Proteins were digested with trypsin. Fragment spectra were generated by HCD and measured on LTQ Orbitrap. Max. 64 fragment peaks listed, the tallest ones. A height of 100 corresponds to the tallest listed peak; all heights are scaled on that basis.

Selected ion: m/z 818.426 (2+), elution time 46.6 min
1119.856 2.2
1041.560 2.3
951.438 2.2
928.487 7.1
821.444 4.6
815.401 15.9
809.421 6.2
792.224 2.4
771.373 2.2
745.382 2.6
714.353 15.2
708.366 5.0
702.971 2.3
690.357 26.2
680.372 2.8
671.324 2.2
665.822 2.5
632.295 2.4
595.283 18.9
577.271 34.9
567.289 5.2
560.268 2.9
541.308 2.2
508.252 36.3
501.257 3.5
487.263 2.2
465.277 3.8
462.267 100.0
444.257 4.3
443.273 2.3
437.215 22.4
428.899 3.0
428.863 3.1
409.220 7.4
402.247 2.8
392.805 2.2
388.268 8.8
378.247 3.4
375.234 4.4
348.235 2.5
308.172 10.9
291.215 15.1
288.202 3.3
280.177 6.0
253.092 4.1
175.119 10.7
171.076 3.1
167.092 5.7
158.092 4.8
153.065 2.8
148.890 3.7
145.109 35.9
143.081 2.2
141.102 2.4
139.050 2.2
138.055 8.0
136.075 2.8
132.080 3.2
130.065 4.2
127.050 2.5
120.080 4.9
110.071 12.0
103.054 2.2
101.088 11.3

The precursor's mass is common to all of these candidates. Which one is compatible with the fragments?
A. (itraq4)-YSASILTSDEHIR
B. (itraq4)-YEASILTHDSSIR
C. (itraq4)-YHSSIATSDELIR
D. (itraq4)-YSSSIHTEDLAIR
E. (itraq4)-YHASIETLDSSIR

B
Compare the matched b and y ions: 3 for A, 14 for B, 3 for C, 4 for D and 5 for E.

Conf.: confident, 99%
Peaks accounted for: y4 = 462.267; b3 = 508.252; intact tag = 145.109; b4-18 = 577.271; b5-18 = 690.357; b2 = 437.215; b4 = 595.283; y7 = 815.401; y6 = 714.353; imm H = 110.071; b1 = 308.172; y1 = 175.119; a2 = 409.220; y8 = 928.487; precursor-18^2+ = 809.421; a1 = 280.177; a4 = 567.289; b5 = 708.366; y1-17 = 158.092; b6 = 821.444; y3 = 375.234; y4-18 = 444.257; internal-HD = 253.092; y2 = 288.202; y5-17 = 560.268; a5 = 680.372; imm Y = 136.075; b11-18^2+ = 665.822; y9 = 1041.560